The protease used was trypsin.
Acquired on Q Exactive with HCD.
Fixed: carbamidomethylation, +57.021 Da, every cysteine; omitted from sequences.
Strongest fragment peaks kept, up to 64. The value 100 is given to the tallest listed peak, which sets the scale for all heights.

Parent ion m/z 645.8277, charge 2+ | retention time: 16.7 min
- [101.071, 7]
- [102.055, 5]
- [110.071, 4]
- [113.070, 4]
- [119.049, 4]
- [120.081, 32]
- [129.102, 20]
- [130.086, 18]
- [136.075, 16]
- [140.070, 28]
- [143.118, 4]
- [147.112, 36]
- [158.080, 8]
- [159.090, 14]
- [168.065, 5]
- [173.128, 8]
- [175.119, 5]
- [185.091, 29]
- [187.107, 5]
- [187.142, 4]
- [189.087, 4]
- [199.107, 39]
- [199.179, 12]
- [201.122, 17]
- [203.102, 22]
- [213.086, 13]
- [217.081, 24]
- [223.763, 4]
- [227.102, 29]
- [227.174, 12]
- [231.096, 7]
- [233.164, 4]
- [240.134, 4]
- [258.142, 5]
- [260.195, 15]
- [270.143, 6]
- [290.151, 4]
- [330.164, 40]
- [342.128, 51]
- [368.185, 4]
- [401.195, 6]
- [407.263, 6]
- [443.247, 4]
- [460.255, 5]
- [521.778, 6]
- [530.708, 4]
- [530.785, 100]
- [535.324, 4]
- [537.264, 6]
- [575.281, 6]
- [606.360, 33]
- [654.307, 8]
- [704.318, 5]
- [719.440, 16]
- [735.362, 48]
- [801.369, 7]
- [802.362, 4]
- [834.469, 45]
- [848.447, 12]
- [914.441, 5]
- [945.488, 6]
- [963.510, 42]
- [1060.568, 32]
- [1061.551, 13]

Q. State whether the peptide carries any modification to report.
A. No modifications to list.

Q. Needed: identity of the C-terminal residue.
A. The residue is lysine (K).

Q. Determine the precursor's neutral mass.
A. Taking the proton mass 1.00728 off the m/z and then multiplying by 2 gives 1289.641 Da.

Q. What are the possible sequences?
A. ETPEDIAQFIK
Estimated probability: 90%
Close rivals: none found

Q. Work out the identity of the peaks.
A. y1 (147.112), y2 (260.195), y3 (407.263), y4 (535.324), y5 (606.360), y6 (719.440), y7 (834.469), y8 (963.510), y9 (1060.568), y9++ (530.785), b2 (231.096), y1-H2O (129.102), y1-NH3 (130.086), y8-H2O (945.488), y9-H2O++ (521.778), b2-H2O (213.086), a1 (102.055), a2 (203.102), TP internal (199.107), PE internal (227.102), PED internal (342.128), IAQF internal (460.255), PEDIAQ internal (654.307), imm(Q) (101.071), imm(F) (120.081)